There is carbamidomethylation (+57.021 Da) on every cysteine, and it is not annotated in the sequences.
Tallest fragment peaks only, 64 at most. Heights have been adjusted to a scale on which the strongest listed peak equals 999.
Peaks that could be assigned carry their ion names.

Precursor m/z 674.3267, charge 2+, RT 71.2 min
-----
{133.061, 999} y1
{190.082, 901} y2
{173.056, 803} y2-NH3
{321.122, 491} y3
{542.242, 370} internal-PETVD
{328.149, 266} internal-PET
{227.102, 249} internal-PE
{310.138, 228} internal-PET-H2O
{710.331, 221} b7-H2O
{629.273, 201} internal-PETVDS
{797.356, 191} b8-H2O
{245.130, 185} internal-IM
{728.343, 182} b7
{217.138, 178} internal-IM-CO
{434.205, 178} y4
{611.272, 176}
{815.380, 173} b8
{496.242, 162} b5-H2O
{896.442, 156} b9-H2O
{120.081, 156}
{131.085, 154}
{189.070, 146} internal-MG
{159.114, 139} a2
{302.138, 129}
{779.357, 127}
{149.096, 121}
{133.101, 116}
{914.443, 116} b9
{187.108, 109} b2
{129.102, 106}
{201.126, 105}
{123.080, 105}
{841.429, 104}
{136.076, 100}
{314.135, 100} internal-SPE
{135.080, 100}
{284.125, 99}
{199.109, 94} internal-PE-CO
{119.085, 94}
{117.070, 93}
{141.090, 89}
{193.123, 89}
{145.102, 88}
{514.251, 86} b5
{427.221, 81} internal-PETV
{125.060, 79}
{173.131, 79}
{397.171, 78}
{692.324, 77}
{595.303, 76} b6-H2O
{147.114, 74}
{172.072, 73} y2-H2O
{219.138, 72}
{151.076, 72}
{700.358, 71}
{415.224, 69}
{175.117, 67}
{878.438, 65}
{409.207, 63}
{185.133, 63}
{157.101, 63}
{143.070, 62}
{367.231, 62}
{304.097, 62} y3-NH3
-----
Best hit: VSPETVDSVIMGN
Probability correct: 99%
Intensity explained: 69% | Bonds covered: 8 of 12 | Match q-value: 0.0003 | From protein: 3-ketoacyl-CoA thiolase, mitochondrial (ACAA2, P42765) | Position in protein: 46-58 | Taxon: Homo sapiens | Observed mass: 1346.639 Da | Specificity: one end was not made by the enzyme | Residues whose order the peaks leave open: V1-S2, P3-T5, V6-D7

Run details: In terms of species, the sample is from Homo sapiens. Kidney biopsies from children and adults with idiopathic nephrotic syndrome, classified as minimal change disease or focal segmental glomerulosclerosis across three age groups, were laser-microdissected into glomeruli and tubulointerstitium and analysed by label-free proteomics. The aim was to find proteomic patterns related to histological pattern and age. The sample: material: laser-microdissected kidney biopsy tissue (FFPE); clinical group: idiopathic nephrotic syndrome. Proteins were subjected to digestion with trypsin. The mass spectrometer used was Orbitrap Exploris 480, with HCD as the fragmentation method.